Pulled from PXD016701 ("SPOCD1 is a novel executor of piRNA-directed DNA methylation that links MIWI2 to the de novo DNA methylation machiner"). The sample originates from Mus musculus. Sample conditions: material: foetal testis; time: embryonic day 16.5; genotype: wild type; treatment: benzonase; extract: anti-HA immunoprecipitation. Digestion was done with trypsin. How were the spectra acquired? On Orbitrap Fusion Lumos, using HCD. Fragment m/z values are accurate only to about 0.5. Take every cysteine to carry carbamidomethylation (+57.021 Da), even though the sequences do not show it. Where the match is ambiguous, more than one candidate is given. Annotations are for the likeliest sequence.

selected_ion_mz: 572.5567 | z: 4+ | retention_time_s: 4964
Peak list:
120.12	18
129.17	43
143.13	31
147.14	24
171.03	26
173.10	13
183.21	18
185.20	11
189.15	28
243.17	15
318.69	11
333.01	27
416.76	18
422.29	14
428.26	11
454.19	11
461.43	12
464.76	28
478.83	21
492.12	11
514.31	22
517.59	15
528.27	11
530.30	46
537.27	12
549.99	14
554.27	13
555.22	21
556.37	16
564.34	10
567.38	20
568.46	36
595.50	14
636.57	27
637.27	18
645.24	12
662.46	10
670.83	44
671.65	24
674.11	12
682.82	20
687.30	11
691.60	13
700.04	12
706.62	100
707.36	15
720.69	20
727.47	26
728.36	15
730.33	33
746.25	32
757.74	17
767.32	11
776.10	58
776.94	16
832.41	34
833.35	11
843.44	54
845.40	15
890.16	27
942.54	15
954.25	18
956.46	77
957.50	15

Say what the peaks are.
143.13 -> a(2), 147.14 -> y(1), 171.03 -> b(2), 333.01 -> y(2), 645.24 -> y(6), 670.83 -> y(12) 2+, 706.62 -> y(19) 3+, 727.47 -> y(13) 2+, 730.33 -> y(20) 3+, 746.25 -> y(7), 776.10 -> y(14) 2+, 832.41 -> y(15) 2+, 845.40 -> y(8), 890.16 -> y(16) 2+, 954.25 -> y(17) 2+

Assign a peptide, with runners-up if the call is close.
VAPLKDLPINDEHVTAGPSWK
ID confidence: high

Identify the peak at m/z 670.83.
At m/z 670.83 the ion is y(12) 2+, which denotes the last 12 residues (NDEHVTAGPSWK), charge 2+.

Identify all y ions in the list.
y1, y2, y6, y7, y8, y12, y13, y14, y15, y16, y17, y19 and y20.

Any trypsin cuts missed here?
Count: 1. Location: after K5.

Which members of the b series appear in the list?
b2.